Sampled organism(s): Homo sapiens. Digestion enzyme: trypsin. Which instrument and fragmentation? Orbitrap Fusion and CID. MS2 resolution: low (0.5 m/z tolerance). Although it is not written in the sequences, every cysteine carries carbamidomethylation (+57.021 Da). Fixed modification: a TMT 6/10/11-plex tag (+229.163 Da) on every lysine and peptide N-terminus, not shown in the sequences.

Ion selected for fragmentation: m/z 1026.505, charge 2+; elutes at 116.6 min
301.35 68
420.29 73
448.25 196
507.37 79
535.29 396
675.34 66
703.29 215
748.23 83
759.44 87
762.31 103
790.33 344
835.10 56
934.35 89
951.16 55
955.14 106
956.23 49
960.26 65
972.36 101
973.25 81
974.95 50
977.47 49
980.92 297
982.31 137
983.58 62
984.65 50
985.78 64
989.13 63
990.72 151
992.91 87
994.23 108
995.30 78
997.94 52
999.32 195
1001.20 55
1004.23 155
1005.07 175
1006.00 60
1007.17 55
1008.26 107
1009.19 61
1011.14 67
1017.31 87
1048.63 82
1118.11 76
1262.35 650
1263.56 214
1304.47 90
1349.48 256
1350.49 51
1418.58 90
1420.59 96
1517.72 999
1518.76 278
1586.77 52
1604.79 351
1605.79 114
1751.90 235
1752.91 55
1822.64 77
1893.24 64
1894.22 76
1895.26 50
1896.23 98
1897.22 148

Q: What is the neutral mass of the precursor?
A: Computed: 2050.995 Da. Method: (m/z − 1.00728) × 2.

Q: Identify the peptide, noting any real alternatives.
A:
1. AFSPASPCAWNVCVTR 99%

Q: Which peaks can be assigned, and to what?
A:
ion	m/z
y6+	748.23
y7+	934.35
y10+	1262.35
y11+	1349.48
y12+	1420.59
y13+	1517.72
y13++	759.44
y14+	1604.79
y15+	1751.90
b1+	301.35
b2+	448.25
b5+	703.29
b6+	790.33
b10+	1304.47
b11+	1418.58
y14-H2O+	1586.77
a2+	420.29
a3+	507.37
a6+	762.31
y4+ or b3+	535.29
p-H2O++	1017.31
y11+ iso1	1350.49
y13+ iso1	1518.76
y14+ iso1	1605.79
y15+ iso1	1752.91

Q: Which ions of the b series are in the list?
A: b1, b2, b5, b6, b10 and b11.

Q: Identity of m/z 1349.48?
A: m/z 1349.48 is labelled y11+, which refers to the last 11 residues (SPCAWNVCVTR), charge 1+.

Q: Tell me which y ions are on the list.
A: y6, y7, y10, y11, y12, y13, y14 and y15.